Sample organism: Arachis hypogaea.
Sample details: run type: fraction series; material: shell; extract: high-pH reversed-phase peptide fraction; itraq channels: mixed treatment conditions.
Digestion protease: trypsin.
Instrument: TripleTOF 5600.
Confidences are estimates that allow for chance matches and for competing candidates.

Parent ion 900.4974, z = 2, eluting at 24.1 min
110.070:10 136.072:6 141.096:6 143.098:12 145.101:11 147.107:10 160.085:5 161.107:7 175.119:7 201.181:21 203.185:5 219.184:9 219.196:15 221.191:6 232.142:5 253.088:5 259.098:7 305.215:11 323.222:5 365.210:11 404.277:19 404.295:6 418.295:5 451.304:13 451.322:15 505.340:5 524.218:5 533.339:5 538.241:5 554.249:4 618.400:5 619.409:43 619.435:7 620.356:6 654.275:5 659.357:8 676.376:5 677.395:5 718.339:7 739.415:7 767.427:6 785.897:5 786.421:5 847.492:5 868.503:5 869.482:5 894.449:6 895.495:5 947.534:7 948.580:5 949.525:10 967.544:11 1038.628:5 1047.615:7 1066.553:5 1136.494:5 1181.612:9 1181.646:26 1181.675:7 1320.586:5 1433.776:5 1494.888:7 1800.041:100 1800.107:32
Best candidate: [iTRAQ8plex]-VESFTVVDPAK[iTRAQ8plex] (prob. 99%)
Molecular formula: C68[13C]14H134N18[15N]2O24; Mass error: -27.1 ppm; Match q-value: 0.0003; Neutral mass: 1798.980 Da
Peak assignments:
ion	m/z
precursor	1800.04
y3	619.41
b8	1181.65
b1	404.28
y1	451.32
b6	967.54
whole tag	305.22
b6-H2O	949.53
b4	767.43
b3	620.36